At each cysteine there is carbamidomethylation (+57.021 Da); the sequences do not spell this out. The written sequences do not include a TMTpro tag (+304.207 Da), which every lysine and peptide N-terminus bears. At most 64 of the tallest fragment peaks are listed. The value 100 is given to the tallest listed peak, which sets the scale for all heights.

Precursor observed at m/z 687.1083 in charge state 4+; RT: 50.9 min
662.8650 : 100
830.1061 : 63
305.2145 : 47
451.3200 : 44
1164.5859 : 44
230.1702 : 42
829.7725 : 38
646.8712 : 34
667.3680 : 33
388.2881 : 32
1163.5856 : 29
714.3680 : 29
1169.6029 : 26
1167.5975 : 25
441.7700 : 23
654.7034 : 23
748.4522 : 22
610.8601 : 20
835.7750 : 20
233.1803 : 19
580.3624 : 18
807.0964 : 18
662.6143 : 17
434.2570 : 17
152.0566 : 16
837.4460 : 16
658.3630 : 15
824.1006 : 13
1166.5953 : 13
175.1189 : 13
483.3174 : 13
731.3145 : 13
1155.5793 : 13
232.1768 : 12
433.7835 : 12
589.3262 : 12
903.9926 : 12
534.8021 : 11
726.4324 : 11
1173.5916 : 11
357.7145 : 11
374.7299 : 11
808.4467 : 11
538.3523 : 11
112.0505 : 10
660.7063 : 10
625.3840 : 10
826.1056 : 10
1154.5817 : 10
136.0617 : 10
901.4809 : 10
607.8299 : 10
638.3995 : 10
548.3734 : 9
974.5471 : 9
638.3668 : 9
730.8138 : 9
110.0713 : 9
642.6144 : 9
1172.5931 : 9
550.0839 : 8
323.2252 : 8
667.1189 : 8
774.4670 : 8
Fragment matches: y1 +K at 451.3200; y2 +S at 538.3523; y3 +S at 625.3840; y4 +T at 726.4324; y5²⁺ +R at 441.7700; y7²⁺ +AD at 534.8021; y10²⁺ +TEE at 714.3680; b1 +E at 434.2570; b2²⁺ +K at 433.7835; b3²⁺ +V at 483.3174; b6-H3PO4²⁺ at 610.8601; prec-H3PO4⁴⁺ at 662.6143; intact tag at 305.2145
Sequence: EKVAS[+79.9663]DTEEADRTSSK
Est. probability: 0.98
Mods: phosphorylation on S5
Chemical formula: C93[13C]21H193N24[15N]6O44P
Calculated mass: 2744.4051 Da
Error: -0.4 ppm
Source protein: Arginine-glutamic acid dipeptide repeats protein (RERE, Q9P2R6)

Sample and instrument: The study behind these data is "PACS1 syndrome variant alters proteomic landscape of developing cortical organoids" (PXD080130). The specimen is from Homo sapiens. Protein cleavage by trypsin. Fragmentation: HCD; instrument: Orbitrap Fusion Lumos.